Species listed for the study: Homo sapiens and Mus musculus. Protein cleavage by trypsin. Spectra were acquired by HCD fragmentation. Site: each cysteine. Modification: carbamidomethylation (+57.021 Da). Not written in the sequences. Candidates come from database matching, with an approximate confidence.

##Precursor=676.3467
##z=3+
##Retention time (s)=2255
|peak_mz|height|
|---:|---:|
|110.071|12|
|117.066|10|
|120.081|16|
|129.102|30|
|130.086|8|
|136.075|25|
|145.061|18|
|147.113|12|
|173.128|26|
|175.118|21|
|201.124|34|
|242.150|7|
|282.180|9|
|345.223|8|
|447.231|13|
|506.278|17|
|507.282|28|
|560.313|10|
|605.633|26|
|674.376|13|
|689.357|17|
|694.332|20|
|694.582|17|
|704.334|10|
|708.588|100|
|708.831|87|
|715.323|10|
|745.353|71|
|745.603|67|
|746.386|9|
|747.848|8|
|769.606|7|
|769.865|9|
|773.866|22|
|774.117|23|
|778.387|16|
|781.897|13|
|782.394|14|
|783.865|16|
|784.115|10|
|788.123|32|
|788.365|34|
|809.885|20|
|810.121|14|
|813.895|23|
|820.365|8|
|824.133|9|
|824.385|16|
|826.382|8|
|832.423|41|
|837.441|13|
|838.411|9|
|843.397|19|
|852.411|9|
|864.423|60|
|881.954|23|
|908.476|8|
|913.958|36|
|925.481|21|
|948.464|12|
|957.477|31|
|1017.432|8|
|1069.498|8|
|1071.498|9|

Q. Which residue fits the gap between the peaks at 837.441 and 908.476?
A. The distance between the peaks is 71.035, which fits the residue mass of alanine (A), 71.037.

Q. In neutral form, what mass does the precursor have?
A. In daltons, 2026.018, from (m/z − 1.00728) × 3.

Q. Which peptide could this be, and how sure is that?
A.
  LSVTATRENM(ox)AYTVEGIR 99%

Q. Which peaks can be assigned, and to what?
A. imm(Y) at 136.08, a2 at 173.13, y1 at 175.12, b2 at 201.12, b3-H2O at 282.18, y3 at 345.22, y6 at 674.38, y13-NH3²⁺ at 769.87, y13²⁺ at 778.39, y14-CH4SO²⁺ at 781.90, y14-CH4SO²⁺ M+1 at 782.39, y14²⁺ at 813.90, y15-CH4SO²⁺ at 832.42, y7 at 837.44, y15²⁺ at 864.42, y16-CH4SO²⁺ at 881.95, y8 at 908.48, y16²⁺ at 913.96, y17-H2O²⁺ at 948.46, y17²⁺ at 957.48

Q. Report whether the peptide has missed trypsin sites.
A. Yes; the enzyme missed 1, after R7.